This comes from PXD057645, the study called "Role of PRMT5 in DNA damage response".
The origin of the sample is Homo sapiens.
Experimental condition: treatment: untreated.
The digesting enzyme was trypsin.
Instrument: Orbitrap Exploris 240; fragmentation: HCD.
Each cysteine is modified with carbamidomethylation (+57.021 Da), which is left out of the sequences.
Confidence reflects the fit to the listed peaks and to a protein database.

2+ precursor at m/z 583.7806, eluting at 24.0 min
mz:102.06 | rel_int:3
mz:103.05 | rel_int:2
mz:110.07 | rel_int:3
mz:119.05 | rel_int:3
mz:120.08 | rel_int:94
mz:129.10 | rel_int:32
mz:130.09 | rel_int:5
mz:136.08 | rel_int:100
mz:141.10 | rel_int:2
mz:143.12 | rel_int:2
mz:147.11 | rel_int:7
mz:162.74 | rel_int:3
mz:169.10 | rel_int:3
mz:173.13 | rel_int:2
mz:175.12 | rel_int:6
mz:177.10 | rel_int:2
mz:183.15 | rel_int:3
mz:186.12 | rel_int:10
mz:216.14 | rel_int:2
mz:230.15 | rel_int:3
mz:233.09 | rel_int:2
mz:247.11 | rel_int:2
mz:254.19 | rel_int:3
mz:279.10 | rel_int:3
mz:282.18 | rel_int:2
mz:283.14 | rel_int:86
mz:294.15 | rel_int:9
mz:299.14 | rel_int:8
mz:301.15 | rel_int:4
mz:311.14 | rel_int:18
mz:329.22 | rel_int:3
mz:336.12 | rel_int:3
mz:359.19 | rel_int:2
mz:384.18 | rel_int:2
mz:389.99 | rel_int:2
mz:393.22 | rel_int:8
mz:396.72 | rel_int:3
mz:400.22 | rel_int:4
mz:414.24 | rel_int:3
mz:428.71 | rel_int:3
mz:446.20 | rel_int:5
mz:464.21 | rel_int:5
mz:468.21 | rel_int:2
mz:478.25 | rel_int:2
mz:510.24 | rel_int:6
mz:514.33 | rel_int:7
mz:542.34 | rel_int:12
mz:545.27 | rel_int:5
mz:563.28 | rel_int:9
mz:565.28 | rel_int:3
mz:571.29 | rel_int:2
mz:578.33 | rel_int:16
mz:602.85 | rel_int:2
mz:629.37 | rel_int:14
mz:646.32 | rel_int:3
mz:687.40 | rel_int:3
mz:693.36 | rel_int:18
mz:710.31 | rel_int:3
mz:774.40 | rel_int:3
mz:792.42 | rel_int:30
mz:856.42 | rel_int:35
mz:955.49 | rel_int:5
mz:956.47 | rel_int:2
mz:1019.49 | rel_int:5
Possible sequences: {"FYYDGKVM[Oxidation]K": "99%"}
Modifications: oxidation on M8
Monoisotopic mass: 1165.5478 Da
Explained intensity: 83%
Bond coverage: 7 of 8
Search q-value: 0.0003
Source protein: DNA topoisomerase 1 (TOP1, P11387)
Organism: Homo sapiens
Measured neutral mass: 1165.547 Da
Order not shown by the fragments: G5-K6
Peak annotations: 120.08 -> imm(F), 129.10 -> y1-H2O, 130.09 -> y1-NH3, 136.08 -> imm(Y), 147.11 -> y1, 186.12 -> int. GK, 230.15 -> y2-CH4SO, 247.11 -> int. VM[Oxidation], 279.10 -> int. YD, 283.14 -> a2, 294.15 -> y2, 301.15 -> int. DGK, 311.14 -> b2, 329.22 -> y3-CH4SO, 336.12 -> int. YDG, 393.22 -> y3, 396.72 -> y7-CH4SO++, 400.22 -> int. DGKV, 428.71 -> y7++, 446.20 -> a3, 464.21 -> int. YDGK, 478.25 -> y8-CH4SO++, 510.24 -> y8++, 514.33 -> y5-CH4SO, 578.33 -> y5, 629.37 -> y6-CH4SO, 693.36 -> y6, 792.42 -> y7-CH4SO, 856.42 -> y7, 955.49 -> y8-CH4SO, 1019.49 -> y8